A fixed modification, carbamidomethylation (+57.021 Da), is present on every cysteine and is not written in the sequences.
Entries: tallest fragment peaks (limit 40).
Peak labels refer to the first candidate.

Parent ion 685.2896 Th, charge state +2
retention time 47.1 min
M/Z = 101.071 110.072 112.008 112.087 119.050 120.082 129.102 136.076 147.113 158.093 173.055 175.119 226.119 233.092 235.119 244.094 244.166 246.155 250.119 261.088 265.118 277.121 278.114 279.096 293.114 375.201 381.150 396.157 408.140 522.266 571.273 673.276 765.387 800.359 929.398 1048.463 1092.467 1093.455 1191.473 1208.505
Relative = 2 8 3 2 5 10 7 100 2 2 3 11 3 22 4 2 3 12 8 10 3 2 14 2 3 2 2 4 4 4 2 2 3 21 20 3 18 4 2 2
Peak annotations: 112.09 is imm. R-17, 120.08 is imm. F, 136.08 is imm. Y, 158.09 is y1-17, 175.12 is y1, 246.16 is y2, 250.12 is a2, 261.09 is b2-17, 265.12 is internal YE-28, 277.12 is internal FE, 278.11 is b2, 279.10 is internal DY, 293.11 is internal YE, 375.20 is y3, 408.14 is internal YED, 522.27 is y4, 800.36 is y6, 929.40 is y7, 1092.47 is y8
ID: YNYEDYFEAR (prob. 99%)
Elemental formula: C63H80N14O21 | Monoisotopic mass: 1368.5622 Da | Backbone bonds with an ion: 7 of 9 | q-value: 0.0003 | Source protein: Adenylate/guanylate cyclase catalytic (TPE_1197, S5ZM77) | Location: 432-441 | Measured neutral mass: 1368.565 Da | Order not fixed by the main ion series: Y1-N2, D5-Y6

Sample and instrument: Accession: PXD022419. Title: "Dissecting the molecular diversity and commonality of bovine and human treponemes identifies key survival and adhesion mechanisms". Experimental condition: organism: Treponema pedis; material: cell pellet. Peptides were generated by digestion with trypsin. These spectra were measured on Q Exactive.